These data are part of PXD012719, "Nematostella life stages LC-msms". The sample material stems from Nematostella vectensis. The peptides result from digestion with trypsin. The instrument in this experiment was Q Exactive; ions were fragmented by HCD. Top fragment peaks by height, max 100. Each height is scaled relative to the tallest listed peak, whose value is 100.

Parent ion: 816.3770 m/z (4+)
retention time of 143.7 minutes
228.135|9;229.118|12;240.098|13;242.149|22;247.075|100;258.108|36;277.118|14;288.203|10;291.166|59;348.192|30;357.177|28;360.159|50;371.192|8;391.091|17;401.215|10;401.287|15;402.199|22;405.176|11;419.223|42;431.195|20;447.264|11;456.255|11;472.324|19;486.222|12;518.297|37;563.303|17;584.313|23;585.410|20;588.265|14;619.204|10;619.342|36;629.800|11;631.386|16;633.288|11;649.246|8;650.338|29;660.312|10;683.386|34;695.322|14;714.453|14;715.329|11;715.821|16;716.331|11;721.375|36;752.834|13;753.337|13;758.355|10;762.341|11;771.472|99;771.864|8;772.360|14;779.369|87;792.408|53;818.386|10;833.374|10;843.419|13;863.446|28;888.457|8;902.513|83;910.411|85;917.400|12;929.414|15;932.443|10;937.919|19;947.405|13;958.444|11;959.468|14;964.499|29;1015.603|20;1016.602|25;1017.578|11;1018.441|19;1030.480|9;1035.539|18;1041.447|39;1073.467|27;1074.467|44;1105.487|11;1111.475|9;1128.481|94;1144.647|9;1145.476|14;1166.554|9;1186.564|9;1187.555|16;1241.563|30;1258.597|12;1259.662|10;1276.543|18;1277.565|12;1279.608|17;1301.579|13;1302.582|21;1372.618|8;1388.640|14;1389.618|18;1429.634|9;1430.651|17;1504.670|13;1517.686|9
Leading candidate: DMIASADKDASGNIDLQEFLSMMC[Carbamidomethyl]TVQSGK
Assignment confidence: 0.99
Theoretical neutral mass: 3261.4662 Da; Precursor mass error: +3.9 ppm; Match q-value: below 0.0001; Species: Nematostella vectensis; Order not fixed by the main ion series: D1-M2, S5-D9, G12-N13, L16-Q17, S28-K30
Interpreted peaks:
- y3, 291.166
- y4, 419.223
- y5, 518.297
- y6, 619.342
- y7, 779.369
- y8, 910.411
- y9, 1041.447
- y10, 1128.481
- y11, 1241.563
- y12, 1388.640
- y13, 1517.686
- b2, 247.075
- b3, 360.159
- b4, 431.195
- b9, 947.405
- b10, 1018.441
- b11, 1105.487
- b13, 1276.543
- b14, 1389.618
- b14²⁺, 695.322
- b15, 1504.670
- b15²⁺, 752.834
- b18²⁺, 937.919
- y4-H2O, 401.215
- y4-NH3, 402.199
- y7-NH3, 762.341
- y10-NH3, 1111.475
- b9-H2O, 929.414
- b12-NH3, 1145.476
- b14-NH3, 1372.618
- int. NI, 228.135
- int. ID, 229.118
- int. QE-H2O, 240.098
- int. LQ, 242.149
- int. QE, 258.108
- int. EF, 277.118
- int. FLS, 348.192
- int. DLQ, 357.177
- int. LQE, 371.192
- int. QEF, 405.176
- int. DLQE, 486.222
- b15²⁺ M+1, 753.337